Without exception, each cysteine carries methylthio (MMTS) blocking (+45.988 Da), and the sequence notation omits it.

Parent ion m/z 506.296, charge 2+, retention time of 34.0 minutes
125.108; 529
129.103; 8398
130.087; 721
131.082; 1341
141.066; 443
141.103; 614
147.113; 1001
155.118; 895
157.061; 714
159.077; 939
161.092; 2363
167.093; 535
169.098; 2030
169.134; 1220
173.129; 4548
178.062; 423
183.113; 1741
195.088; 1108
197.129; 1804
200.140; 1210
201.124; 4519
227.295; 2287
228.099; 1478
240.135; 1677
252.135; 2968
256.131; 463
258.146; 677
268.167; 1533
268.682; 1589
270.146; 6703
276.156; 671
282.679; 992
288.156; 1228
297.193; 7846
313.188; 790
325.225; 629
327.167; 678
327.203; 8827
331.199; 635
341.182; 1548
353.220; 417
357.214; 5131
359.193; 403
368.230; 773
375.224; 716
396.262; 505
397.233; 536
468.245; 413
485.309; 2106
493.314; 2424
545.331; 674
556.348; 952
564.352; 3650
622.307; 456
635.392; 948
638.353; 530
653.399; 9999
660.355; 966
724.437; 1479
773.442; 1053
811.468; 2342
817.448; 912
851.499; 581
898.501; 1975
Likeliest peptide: LSSAPAKPVAA
Confidence: secure
Also possible: -
PTMs: none | Share of listed intensity explained: 73% | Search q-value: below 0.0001
Peak annotations:
131.082 → internal-SA-CO
141.066 → internal-SA-H2O
141.103 → internal-AP-CO
159.077 → internal-SA
161.092 → y2
169.098 → internal-AP
169.134 → internal-PV-CO
173.129 → a2
183.113 → b2-H2O
197.129 → internal-PV
200.140 → internal-AK
201.124 → b2
240.135 → internal-APA
256.131 → internal-SAP
268.167 → internal-PVA
270.146 → b3-H2O
288.156 → b3
297.193 → internal-PAK
325.225 → internal-KPV
327.167 → internal-SAPA
327.203 → y7++
331.199 → a4
341.182 → b4-H2O
357.214 → y4
359.193 → b4
368.230 → internal-APAK
396.262 → internal-AKPV
397.233 → y9-H2O++
485.309 → y5
493.314 → internal-PAKPV
556.348 → y6
564.352 → internal-PAKPVA
638.353 → b7-NH3
653.399 → y7
724.437 → y8
811.468 → y9
851.499 → b9
898.501 → y10

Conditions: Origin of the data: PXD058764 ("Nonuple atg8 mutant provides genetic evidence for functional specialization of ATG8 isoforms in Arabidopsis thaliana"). Taxonomy: Arabidopsis thaliana. Recorded for this sample: strain: Col-0; material: seedlings, 7-day-old; extract: streptavidin pull-down of biotinylated proteins, on-bead trypsin digest. Proteolysis was carried out with trypsin. Spectra were recorded on Orbitrap Exploris 480 using HCD fragmentation.